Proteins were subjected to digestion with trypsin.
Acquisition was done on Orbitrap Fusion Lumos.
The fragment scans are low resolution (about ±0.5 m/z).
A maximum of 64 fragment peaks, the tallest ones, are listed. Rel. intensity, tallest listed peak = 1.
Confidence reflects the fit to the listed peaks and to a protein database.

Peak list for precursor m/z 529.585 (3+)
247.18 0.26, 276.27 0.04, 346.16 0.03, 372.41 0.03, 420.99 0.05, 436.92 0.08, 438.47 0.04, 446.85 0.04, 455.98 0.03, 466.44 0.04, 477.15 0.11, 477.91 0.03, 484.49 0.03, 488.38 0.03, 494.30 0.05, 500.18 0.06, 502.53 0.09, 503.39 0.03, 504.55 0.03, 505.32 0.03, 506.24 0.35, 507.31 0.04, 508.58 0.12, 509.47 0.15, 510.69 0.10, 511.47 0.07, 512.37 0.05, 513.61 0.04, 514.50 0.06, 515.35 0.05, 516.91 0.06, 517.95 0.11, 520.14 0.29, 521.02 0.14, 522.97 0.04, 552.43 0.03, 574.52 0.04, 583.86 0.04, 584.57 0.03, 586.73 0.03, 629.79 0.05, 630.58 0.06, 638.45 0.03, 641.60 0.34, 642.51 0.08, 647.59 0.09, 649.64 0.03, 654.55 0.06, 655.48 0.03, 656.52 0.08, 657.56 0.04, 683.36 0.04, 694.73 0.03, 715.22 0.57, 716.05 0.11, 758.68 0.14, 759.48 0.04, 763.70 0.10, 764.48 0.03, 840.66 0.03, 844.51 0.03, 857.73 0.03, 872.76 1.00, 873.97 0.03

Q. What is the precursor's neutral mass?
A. The value is 1585.733 Da, the product of (m/z − 1.00728) and 3.

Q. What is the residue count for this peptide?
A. The peptide is 13 residues long.

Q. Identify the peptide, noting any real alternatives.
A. ASM(ox)DFFELPKEEK (secure)

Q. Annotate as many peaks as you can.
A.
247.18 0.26 [unassigned], 276.27 0.04 [y2], 346.16 0.03 [unassigned], 372.41 0.03 [y6^2], 420.99 0.05 [unassigned], 436.92 0.08 [unassigned], 438.47 0.04 [unassigned], 446.85 0.04 [unassigned], 455.98 0.03 [unassigned], 466.44 0.04 [unassigned], 477.15 0.11 [y11^3], 477.91 0.03 [unassigned], 484.49 0.03 [unassigned], 488.38 0.03 [unassigned], 494.30 0.05 [unassigned], 500.18 0.06 [unassigned], 502.53 0.09 [unassigned], 503.39 0.03 [unassigned], 504.55 0.03 [unassigned], 505.32 0.03 [unassigned], 506.24 0.35 [y12^3], 507.31 0.04 [unassigned], 508.58 0.12 [unassigned], 509.47 0.15 [unassigned], 510.69 0.10 [unassigned], 511.47 0.07 [unassigned], 512.37 0.05 [unassigned], 513.61 0.04 [unassigned], 514.50 0.06 [unassigned], 515.35 0.05 [unassigned], 516.91 0.06 [unassigned], 517.95 0.11 [unassigned], 520.14 0.29 [unassigned], 521.02 0.14 [unassigned], 522.97 0.04 [unassigned], 552.43 0.03 [unassigned], 574.52 0.04 [unassigned], 583.86 0.04 [unassigned], 584.57 0.03 [unassigned], 586.73 0.03 [unassigned], 629.79 0.05 [unassigned], 630.58 0.06 [y5], 638.45 0.03 [unassigned], 641.60 0.34 [y10^2], 642.51 0.08 [unassigned], 647.59 0.09 [b11-H2O^2], 649.64 0.03 [unassigned], 654.55 0.06 [unassigned], 655.48 0.03 [unassigned], 656.52 0.08 [b11^2], 657.56 0.04 [unassigned], 683.36 0.04 [unassigned], 694.73 0.03 [unassigned], 715.22 0.57 [y11^2], 716.05 0.11 [unassigned], 758.68 0.14 [y12^2], 759.48 0.04 [unassigned], 763.70 0.10 [unassigned], 764.48 0.03 [unassigned], 840.66 0.03 [unassigned], 844.51 0.03 [b7], 857.73 0.03 [unassigned], 872.76 1.00 [y7], 873.97 0.03 [unassigned]

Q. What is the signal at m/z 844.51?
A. Ion b7 is the peak at m/z 844.51: the first 7 residues (ASMDFFE), charge 1+.